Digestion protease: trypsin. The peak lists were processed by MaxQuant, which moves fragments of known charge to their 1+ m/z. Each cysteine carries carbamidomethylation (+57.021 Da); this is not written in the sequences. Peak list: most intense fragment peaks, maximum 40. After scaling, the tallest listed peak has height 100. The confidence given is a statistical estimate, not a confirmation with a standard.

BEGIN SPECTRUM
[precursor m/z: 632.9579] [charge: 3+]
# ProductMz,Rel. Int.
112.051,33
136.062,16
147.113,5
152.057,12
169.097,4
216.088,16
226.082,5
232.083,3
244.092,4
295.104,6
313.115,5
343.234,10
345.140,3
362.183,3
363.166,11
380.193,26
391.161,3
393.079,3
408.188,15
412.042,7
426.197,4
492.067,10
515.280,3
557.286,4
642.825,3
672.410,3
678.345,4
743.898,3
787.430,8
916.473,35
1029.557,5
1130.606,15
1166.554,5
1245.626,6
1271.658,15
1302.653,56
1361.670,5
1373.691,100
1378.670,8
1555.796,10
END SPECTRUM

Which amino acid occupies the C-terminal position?
Lysine, written K.

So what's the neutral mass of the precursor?
First m/z − 1.00728, then × 3: 1895.852 Da.

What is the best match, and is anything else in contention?
- ENS(ph)IAGDTIEDNSKPVK	99%

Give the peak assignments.
| m/z | ion |
|---|---|
| 1373.691 | y13 |
| 1302.653 | y12 |
| 916.473 | y8 |
| 1130.606 | y10 |
| 343.234 | y3 |
| 1555.796 | y15-H3PO4 |
| 787.430 | y7 |
| 1245.626 | y11 |
| 226.082 | b2-H2O |
| 147.113 | y1 |
| 313.115 | b3-H3PO4 |
| 1029.557 | y9 |
| 426.197 | b4-H3PO4 |
| 244.092 | b2 |
| 678.345 | y13-H2O^2 |
| 642.825 | y12-H2O^2 |
| 743.898 | y14^2 |
| 393.079 | b3-H2O |
| 515.280 | y9^2 |
| 672.410 | y6 |
| 345.140 | int(AGDT) |

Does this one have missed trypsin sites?
None.

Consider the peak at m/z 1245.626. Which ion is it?
The ion at m/z 1245.626 is y11, corresponding to the last 11 residues (DTIEDNSKPVK), charge 1+.

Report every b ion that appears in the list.
b2.

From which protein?
Junctophilin (A0A913WU29), residues 188 to 204.